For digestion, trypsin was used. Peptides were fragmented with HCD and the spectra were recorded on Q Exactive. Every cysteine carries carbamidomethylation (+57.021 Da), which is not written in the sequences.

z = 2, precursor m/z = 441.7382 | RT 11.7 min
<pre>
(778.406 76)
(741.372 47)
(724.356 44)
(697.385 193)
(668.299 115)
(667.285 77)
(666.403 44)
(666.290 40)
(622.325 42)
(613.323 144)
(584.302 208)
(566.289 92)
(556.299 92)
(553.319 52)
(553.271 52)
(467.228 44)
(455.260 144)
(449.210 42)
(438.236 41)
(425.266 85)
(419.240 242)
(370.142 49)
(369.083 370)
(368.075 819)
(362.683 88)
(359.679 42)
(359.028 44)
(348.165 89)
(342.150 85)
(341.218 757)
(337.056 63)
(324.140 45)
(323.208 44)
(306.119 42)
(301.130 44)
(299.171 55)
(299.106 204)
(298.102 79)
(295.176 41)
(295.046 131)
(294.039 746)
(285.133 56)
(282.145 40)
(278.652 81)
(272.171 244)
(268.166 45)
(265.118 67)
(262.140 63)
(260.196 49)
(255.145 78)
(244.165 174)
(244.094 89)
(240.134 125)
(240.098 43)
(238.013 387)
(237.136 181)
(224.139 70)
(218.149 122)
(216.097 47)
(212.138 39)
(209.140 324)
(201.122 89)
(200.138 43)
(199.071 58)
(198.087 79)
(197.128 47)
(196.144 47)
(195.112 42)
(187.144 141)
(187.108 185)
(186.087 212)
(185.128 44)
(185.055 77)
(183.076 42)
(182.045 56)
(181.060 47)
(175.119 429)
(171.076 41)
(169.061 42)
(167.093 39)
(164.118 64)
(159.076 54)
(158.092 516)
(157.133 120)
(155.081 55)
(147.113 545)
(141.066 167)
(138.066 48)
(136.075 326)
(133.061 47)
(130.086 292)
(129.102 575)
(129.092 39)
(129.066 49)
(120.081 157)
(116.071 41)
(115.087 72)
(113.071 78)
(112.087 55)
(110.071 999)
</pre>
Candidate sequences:
* NAIENPPK - firm, 99%
Chemical formula: C38H63N11O13; Monoisotopic mass: 881.4607 Da; Bonds covered: 6 of 7; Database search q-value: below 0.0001; Neutral mass: 881.462 Da
Peak labels:
  341.22 y3+
  129.10 y1-H2O+
  147.11 y1+
  158.09 a2+
  130.09 y1-NH3+
  186.09 b2+
  584.30 y5+
  697.39 y6+
  244.17 y2+
  455.26 y4+
  566.29 y5-H2O+
  299.17 b3+
  323.21 y3-H2O+
  169.06 b2-NH3+
  438.24 y4-NH3+
  282.15 b3-NH3+